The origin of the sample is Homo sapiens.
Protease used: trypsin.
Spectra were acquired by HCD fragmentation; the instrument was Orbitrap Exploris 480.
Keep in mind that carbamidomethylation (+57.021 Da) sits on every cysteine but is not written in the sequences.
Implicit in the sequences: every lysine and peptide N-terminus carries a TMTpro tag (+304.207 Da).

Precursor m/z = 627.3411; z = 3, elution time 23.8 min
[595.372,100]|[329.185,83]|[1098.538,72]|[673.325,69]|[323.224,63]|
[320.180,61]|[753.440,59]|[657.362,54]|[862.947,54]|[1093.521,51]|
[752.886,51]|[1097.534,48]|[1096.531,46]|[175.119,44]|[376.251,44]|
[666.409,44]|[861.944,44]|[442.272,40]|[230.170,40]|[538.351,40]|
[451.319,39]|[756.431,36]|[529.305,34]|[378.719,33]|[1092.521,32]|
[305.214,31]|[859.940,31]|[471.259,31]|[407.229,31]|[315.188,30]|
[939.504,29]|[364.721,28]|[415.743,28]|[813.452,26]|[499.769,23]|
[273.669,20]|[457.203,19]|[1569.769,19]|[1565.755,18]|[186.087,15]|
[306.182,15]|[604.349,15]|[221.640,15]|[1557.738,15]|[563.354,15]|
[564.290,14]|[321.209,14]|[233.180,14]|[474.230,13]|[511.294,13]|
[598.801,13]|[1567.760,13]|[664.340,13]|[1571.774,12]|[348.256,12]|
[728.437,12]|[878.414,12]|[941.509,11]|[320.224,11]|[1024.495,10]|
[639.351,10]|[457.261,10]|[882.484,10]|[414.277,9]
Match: HSQVGQGESAGSK [confident, 99%]
Modified residues: only the fixed ones
Molecular formula: C66[13C]14H132N20[15N]4O27
Matched intensity: 47%
Protein match: Filaggrin (FLG, P20930)
Residues: 1573-1585
Order not shown by the fragments: none
Peak annotations: {"451.319": "y1+", "538.351": "y2+", "595.372": "y3+", "666.409": "y4+", "753.440": "y5+", "882.484": "y6+", "939.504": "y7+", "442.272": "b1+", "221.640": "b1++", "529.305": "b2+", "657.362": "b3+", "329.185": "b3++", "756.431": "b4+", "378.719": "b4++", "813.452": "b5+", "407.229": "b5++", "941.509": "b6+", "471.259": "b6++", "499.769": "b7++", "564.290": "b8++", "511.294": "b2-H2O+", "639.351": "b3-H2O+", "320.180": "b3-H2O++", "598.801": "b9-H2O++", "414.277": "a1+", "728.437": "a4+", "186.087": "int(GQ)", "305.214": "whole tag"}